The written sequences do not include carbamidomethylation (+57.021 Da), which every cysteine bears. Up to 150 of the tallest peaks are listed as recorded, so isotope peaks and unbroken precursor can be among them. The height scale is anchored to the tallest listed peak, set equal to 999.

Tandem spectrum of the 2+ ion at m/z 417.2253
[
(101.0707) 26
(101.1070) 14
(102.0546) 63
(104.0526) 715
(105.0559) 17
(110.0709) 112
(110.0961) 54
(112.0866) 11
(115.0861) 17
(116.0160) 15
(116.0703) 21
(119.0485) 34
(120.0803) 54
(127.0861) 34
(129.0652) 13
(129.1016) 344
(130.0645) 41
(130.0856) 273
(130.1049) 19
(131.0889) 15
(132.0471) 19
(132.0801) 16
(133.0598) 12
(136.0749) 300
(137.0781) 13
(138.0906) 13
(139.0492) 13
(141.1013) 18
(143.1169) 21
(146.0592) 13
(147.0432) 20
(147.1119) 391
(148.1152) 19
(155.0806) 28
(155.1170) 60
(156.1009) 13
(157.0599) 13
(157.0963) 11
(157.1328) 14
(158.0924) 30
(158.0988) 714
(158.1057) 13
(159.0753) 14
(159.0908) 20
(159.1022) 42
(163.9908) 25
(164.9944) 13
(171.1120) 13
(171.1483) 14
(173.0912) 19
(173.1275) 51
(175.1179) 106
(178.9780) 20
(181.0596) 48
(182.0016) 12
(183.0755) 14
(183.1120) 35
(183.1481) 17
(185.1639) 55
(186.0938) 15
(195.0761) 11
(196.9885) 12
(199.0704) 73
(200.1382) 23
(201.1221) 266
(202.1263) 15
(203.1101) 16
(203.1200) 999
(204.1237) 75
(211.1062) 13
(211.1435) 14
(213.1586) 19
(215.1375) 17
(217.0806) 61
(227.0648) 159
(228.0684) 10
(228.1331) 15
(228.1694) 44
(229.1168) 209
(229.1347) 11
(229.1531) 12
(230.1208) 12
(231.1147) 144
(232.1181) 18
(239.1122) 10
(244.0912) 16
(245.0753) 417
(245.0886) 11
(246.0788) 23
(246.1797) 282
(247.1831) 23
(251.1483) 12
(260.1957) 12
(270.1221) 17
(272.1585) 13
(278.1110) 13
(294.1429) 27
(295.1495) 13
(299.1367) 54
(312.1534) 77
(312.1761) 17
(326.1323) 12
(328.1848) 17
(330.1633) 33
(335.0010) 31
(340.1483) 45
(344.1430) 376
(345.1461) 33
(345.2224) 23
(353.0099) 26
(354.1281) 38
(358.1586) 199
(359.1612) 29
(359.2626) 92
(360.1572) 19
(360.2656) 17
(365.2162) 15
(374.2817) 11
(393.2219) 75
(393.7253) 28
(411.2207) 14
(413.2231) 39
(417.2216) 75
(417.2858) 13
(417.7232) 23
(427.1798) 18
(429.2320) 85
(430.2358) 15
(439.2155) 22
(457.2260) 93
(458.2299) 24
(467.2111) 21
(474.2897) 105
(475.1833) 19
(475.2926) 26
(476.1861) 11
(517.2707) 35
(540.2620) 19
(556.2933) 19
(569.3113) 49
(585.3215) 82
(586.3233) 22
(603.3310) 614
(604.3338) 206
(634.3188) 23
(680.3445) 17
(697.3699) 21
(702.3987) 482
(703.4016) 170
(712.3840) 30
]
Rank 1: MVEEVVK
Probability correct: 98%
Mods: none
Elemental formula: C36H64N8O12S
Monoisotopic mass: 832.4364 Da
Mass error: -0.5 ppm
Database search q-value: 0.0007
Protein: Bm14671, isoform b (Bm14671, A0A0K0J1C5)
Interpreted peaks: y1 = 147.1119, y2 = 246.1797, y4 = 474.2897, y5 = 603.3310, y6 = 702.3987, b2 = 231.1147, b3 = 360.1572, y1-H2O = 129.1016, y1-NH3 = 130.0856, y2-H2O = 228.1694, y2-NH3 = 229.1531, y5-H2O = 585.3215, a2 = 203.1200, precursor 2+ = 417.2216, int VE-CO = 201.1221, int VE-H2O = 211.1062, int VE = 229.1168, int EVV = 328.1848, int VEE-H2O = 340.1483, int VEE = 358.1586, int VEEV = 457.2260, imm. K = 101.1070, imm. E = 102.0546, imm. M = 104.0526, imm. M iso1 = 105.0559, y1-H2O iso1 = 130.1049, y1-NH3 iso1 = 131.0889, y1 iso1 = 148.1152, int VE-CO iso1 = 202.1263, a2 iso1 = 204.1237, int VE iso1 = 230.1208, b2 iso1 = 232.1181, y2 iso1 = 247.1831, int VEE iso1 = 359.1612, precursor 2+ iso1 = 417.7232, int VEEV iso1 = 458.2299, y4 iso1 = 475.2926, y5-H2O iso1 = 586.3233, y5 iso1 = 604.3338, y6 iso1 = 703.4016

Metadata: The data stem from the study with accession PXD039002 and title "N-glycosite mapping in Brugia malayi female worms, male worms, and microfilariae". organism=Brugia malayi. Sample details: material: microfilariae; time: microfilariae; treatment: PNGase F deglycosylation in 18O water; extract: total tryptic peptides (no enrichment). The proteins had been digested by trypsin. Spectra were acquired by HCD fragmentation; the instrument was Q Exactive.